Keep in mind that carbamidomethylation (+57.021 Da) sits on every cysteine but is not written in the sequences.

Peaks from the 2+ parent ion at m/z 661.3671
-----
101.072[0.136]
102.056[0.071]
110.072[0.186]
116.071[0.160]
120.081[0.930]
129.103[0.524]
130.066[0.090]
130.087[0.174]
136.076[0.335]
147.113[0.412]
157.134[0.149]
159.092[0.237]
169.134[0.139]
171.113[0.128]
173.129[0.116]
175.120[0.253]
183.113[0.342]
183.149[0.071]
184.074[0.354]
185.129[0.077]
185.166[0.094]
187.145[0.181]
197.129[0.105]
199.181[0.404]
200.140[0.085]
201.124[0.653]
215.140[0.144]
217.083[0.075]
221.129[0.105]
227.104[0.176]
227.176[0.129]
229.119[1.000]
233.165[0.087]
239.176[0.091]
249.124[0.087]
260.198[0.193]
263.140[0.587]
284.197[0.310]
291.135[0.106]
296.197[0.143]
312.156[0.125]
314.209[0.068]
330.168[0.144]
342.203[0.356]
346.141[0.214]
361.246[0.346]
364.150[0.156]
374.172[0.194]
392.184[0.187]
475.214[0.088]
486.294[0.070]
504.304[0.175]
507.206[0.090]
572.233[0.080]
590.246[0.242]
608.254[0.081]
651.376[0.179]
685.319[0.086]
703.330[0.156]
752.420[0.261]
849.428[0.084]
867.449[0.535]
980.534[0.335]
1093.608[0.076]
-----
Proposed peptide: LDILDTFE[+14.0157]TIK 90%
Modifications: methylation on E8
Molecular formula: C61H100N12O20
Monoisotopic mass: 1320.7177 Da
Mass error: +1.5 ppm
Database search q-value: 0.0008
Protein match: Adenylosuccinate synthetase (NCU09789, Q7S604)
Peak assignments:
y(1) +K: 147.113
y(2) +I: 260.198
y(3) +T: 361.246
y(4) +E[+14.0157]: 504.304
y(5) +F: 651.376
y(6) +T: 752.420
y(7) +D: 867.449
y(8) +L: 980.534
y(9) +I: 1093.608
b(2) +LD: 229.119
b(3) +I: 342.203
y(1)-H2O: 129.103
y(1)-NH3: 130.087
y(4)-H2O: 486.294
a(2): 201.124
a(3): 314.209
TI-CO internal: 187.145
TI-H2O internal: 197.129
IL-CO internal: 199.181
TI internal: 215.140
DT internal: 217.083
TF-CO internal: 221.129
IL internal: 227.176
TF internal: 249.124
FE[+14.0157]-CO internal: 263.140
FE[+14.0157] internal: 291.135
LDT-H2O internal: 312.156
LDT internal: 330.168
DTF-H2O internal: 346.141
DTF internal: 364.150
TFE[+14.0157]-H2O internal: 374.172
TFE[+14.0157] internal: 392.184
immonium F: 120.081

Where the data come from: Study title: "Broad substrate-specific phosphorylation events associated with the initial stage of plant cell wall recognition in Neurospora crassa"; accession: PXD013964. Material from Neurospora crassa was analysed. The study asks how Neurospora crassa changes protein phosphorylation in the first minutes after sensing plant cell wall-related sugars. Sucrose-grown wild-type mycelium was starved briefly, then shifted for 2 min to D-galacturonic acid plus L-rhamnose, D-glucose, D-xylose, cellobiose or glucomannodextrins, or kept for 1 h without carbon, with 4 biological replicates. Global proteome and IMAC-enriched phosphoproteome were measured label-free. Conditions of this sample: strain: FGSC 2489; genotype: wild type; medium: Vogel's salts, pre-grown on 2% sucrose; treatment: cellobiose; dose: 0.5%; time: 2 minute. The protease used was trypsin. The peptides were measured on Q Exactive.